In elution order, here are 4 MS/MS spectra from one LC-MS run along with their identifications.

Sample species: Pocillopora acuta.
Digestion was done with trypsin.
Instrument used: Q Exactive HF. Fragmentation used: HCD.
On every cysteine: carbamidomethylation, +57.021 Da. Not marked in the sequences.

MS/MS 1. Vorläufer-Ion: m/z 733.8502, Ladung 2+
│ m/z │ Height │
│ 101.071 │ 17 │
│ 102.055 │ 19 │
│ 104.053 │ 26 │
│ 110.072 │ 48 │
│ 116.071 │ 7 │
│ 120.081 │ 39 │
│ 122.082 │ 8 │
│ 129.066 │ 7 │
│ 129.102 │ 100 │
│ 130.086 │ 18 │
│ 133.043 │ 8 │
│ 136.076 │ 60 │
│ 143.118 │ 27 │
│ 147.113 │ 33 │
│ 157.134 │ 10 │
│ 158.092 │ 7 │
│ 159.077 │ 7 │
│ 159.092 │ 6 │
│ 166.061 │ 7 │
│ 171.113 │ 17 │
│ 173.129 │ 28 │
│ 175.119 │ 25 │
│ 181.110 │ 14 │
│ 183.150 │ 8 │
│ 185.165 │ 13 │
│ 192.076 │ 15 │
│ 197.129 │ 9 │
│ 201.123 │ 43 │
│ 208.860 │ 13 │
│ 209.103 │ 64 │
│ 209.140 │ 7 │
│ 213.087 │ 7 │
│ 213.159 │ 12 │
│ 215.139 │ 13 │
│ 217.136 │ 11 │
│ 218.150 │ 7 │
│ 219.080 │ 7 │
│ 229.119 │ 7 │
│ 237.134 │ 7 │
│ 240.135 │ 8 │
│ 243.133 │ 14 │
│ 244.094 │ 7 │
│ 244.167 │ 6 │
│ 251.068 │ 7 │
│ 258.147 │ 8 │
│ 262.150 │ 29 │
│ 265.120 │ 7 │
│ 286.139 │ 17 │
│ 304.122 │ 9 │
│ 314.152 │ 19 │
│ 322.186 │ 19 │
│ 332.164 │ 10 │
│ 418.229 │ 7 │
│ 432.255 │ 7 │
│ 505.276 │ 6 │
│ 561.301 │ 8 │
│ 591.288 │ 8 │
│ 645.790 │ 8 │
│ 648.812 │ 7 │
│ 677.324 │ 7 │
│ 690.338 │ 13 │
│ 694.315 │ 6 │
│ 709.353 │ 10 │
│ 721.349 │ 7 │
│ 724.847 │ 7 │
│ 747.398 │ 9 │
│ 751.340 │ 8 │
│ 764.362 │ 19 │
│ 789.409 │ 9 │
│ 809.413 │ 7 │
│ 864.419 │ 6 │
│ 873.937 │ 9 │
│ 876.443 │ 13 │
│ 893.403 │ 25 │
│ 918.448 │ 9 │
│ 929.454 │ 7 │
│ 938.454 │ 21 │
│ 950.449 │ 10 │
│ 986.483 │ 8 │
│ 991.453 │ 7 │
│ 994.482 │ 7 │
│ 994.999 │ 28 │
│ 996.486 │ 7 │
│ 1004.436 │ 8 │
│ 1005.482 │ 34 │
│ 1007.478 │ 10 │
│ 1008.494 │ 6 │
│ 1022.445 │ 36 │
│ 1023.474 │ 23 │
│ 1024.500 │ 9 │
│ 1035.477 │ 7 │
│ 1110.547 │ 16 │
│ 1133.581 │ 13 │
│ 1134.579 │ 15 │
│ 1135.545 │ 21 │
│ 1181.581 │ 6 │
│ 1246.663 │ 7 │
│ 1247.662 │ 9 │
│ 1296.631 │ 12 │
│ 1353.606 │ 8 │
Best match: ISMLEESCVEAAK (confidence 0.99)
Modifications: only the fixed ones | Mass error: +4.5 ppm | Bond coverage: 10 of 12 | Stretches of unproven order: C8-V9, E10-A11
Annotation:
m/z 147.113: y1+
m/z 218.150: y2+
m/z 418.229: y4+
m/z 677.324: y6+
m/z 764.362: y7+
m/z 893.403: y8+
m/z 1022.445: y9+
m/z 1353.606: y12+
m/z 201.123: b2+
m/z 332.164: b3+
m/z 129.102: y1-H2O+
m/z 130.086: y1-NH3+
m/z 1004.436: y9-H2O+
m/z 314.152: b3-H2O+
m/z 173.129: a2+
m/z 724.847: p-H2O++
m/z 102.055: imm E
m/z 104.053: imm M
m/z 133.043: imm C(cam)
Further peaks fit a co-eluting peptide: AHLEEGNAQLKSEVEELGSR, 3+, precursor 732.70. Ions: y1+ 175.119, b2+ 209.103, y2+ 262.150, b3+ 322.186, y4+ 432.255, y5+ 561.301, y6+ 690.338, b7+ 751.340, y7+ 789.409, y8+ 918.448, y9+ 1005.482, y10+ 1133.581, y11+ 1246.663

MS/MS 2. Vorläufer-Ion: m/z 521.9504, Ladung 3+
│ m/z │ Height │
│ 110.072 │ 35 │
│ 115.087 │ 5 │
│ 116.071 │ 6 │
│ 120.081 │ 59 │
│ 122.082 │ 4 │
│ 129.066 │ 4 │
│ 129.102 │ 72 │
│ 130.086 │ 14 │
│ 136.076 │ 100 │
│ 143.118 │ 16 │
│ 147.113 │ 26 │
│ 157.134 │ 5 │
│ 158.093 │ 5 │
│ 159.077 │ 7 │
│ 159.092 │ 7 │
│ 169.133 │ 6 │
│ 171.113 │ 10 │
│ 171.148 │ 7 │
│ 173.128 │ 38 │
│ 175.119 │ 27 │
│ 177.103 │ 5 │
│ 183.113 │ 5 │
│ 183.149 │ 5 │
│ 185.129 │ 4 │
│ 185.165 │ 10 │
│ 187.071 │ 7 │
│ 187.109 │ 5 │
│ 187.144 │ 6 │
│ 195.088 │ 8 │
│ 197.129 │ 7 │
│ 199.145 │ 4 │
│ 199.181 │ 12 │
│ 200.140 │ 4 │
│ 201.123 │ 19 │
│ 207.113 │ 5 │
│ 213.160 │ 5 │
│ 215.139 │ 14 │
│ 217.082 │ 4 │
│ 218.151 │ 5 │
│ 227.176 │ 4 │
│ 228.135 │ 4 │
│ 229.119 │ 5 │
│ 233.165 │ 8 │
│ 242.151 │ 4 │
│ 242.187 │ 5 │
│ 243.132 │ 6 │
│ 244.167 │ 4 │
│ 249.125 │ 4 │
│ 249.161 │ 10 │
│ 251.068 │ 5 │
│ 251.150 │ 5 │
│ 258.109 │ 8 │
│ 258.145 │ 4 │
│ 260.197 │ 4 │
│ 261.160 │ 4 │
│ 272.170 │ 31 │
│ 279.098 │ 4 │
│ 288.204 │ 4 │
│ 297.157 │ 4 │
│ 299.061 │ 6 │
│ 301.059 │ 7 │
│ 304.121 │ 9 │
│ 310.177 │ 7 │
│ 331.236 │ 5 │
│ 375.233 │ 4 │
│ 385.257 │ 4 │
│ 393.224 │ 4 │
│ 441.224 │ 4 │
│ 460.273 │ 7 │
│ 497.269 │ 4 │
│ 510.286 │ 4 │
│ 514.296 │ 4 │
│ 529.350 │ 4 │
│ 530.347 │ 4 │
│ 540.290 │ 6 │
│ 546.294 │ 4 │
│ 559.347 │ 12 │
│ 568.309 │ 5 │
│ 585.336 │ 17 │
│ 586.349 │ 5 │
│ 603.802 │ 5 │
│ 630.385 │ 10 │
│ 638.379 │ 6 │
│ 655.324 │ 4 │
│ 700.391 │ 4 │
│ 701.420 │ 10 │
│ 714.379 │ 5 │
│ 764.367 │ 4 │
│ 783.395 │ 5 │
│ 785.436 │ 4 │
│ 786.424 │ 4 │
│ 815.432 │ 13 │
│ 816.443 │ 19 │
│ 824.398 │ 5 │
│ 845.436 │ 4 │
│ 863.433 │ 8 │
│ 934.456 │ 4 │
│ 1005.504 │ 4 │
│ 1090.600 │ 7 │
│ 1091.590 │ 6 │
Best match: KSALNAYDAAVEIAK (confidence 0.99)
Modifications: none | Mass error: -0.7 ppm | Bond coverage: 10 of 14 | Stretches of unproven order: K1-N5
Annotation:
m/z 147.113: y1+
m/z 218.151: y2+
m/z 331.236: y3+
m/z 460.273: y4+
m/z 559.347: y5+
m/z 630.385: y6+
m/z 701.420: y7+
m/z 816.443: y8+
m/z 514.296: b5+
m/z 585.336: b6+
m/z 863.433: b8+
m/z 934.456: b9+
m/z 1005.504: b10+
m/z 129.102: y1-H2O+
m/z 130.086: y1-NH3+
m/z 200.140: y2-H2O+
m/z 201.123: y2-NH3+
m/z 497.269: b5-NH3+
m/z 568.309: b6-NH3+
m/z 242.151: int. AAV
m/z 258.109: int. DAA
m/z 136.076: imm Y

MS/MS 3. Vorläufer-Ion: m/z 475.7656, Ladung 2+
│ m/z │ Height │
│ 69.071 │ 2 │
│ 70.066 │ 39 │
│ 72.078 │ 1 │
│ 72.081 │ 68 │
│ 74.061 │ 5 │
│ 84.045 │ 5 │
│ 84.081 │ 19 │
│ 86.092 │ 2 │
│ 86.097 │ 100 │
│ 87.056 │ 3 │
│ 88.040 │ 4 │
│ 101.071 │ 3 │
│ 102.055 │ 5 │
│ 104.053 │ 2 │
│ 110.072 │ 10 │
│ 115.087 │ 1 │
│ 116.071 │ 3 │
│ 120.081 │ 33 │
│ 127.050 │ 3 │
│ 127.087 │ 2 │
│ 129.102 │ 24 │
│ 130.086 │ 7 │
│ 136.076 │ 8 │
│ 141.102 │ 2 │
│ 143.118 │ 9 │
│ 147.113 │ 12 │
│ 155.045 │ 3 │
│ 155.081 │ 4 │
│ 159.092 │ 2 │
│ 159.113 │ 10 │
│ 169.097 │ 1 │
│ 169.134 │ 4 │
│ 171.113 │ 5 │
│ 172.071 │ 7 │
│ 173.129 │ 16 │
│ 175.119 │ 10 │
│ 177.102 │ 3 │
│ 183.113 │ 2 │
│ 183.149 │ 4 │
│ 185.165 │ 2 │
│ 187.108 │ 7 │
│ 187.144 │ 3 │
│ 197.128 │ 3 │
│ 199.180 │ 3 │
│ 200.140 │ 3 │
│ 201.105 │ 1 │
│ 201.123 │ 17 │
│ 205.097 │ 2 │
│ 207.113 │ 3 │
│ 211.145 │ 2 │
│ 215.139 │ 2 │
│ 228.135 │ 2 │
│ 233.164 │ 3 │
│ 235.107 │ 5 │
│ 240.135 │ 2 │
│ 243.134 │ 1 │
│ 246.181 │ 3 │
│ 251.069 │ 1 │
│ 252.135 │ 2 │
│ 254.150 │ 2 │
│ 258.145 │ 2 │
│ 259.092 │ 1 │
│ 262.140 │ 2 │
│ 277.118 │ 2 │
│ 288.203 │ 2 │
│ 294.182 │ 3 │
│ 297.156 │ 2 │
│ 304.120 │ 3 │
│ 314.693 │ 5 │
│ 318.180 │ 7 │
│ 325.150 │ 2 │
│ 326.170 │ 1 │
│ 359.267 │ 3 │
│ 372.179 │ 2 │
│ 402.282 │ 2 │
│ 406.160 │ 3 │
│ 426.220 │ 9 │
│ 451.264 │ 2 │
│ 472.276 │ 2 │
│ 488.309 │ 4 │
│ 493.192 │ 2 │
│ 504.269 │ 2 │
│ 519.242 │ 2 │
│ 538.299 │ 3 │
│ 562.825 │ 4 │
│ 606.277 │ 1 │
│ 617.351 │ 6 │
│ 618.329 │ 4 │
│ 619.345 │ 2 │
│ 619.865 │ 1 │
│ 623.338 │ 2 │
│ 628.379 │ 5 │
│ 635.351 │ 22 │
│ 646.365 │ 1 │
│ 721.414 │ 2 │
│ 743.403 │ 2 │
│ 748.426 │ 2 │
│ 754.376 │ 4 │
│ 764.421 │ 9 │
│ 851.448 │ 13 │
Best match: VSFEELVK (confidence 0.99)
Modifications: none | Mass error: +4.8 ppm | Bond coverage: 7 of 7 | Stretches of unproven order: none
Annotation:
m/z 147.113: y1+
m/z 246.181: y2+
m/z 359.267: y3+
m/z 488.309: y4+
m/z 617.351: y5+
m/z 764.421: y6+
m/z 851.448: y7+
m/z 187.108: b2+
m/z 129.102: y1-H2O+
m/z 130.086: y1-NH3+
m/z 169.097: b2-H2O+
m/z 159.113: a2+
m/z 207.113: int. SF-CO
m/z 215.139: int. EL-CO
m/z 235.107: int. SF
m/z 243.134: int. EL
m/z 259.092: int. EE
m/z 277.118: int. FE
m/z 372.179: int. EEL
m/z 406.160: int. FEE
m/z 493.192: int. SFEE
m/z 519.242: int. FEEL
m/z 72.081: imm V
m/z 84.045: imm E-H2O
m/z 84.081: imm K-NH3
m/z 86.097: imm L/I
m/z 102.055: imm E
m/z 120.081: imm F

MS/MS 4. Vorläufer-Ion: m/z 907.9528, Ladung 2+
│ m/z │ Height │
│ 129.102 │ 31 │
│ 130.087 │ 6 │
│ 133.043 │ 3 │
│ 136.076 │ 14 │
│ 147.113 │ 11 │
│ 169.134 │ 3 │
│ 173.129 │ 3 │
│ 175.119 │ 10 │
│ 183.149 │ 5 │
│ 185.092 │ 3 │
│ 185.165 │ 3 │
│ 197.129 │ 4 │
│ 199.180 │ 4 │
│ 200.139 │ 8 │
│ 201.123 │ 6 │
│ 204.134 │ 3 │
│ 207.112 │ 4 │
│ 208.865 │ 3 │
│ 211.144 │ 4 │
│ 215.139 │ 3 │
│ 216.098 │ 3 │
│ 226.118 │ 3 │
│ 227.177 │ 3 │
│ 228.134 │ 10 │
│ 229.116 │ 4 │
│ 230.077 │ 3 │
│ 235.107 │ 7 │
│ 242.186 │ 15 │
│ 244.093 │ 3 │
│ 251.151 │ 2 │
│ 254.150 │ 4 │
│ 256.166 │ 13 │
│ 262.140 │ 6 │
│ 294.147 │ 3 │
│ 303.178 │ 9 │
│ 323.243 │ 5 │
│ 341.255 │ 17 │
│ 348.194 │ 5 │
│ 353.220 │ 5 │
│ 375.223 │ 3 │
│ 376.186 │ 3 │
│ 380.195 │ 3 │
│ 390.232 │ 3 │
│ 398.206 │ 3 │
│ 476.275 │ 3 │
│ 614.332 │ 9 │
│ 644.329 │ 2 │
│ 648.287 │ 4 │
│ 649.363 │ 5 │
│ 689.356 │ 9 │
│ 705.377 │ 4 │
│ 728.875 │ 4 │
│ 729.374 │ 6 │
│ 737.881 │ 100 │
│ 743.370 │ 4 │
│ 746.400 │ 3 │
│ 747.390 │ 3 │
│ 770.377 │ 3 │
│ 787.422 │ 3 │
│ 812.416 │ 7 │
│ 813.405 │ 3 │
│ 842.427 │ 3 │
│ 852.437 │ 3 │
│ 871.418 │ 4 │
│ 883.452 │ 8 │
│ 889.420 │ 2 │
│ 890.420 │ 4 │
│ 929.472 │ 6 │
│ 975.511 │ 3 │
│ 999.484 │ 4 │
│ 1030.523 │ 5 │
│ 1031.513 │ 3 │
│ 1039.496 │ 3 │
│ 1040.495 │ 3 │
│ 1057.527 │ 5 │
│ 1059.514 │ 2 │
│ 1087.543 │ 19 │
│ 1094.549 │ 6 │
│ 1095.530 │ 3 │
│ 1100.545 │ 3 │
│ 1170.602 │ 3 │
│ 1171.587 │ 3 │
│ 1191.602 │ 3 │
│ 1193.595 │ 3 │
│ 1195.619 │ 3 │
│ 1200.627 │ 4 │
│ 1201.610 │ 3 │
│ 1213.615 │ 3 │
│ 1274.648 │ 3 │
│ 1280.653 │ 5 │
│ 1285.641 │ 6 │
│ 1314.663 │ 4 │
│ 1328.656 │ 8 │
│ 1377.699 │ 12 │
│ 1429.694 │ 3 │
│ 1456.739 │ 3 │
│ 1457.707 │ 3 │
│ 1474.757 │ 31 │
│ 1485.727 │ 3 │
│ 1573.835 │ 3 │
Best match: ASLNDNLGFAYSTATAAK (confidence 0.99)
Modifications: none | Mass error: +3.5 ppm | Bond coverage: 9 of 17 | Stretches of unproven order: A1-N4, Y11-A14, T15-A17
Annotation:
m/z 147.113: y1+
m/z 390.232: y4+
m/z 812.416: y8+
m/z 883.452: y9+
m/z 1030.523: y10+
m/z 1087.543: y11+
m/z 1200.627: y12+
m/z 1314.663: y13+
m/z 1429.694: y14+
m/z 129.102: y1-H2O+
m/z 130.087: y1-NH3+
m/z 200.139: y2-H2O+
m/z 201.123: y2-NH3+
m/z 254.150: b3-H2O+
m/z 136.076: imm Y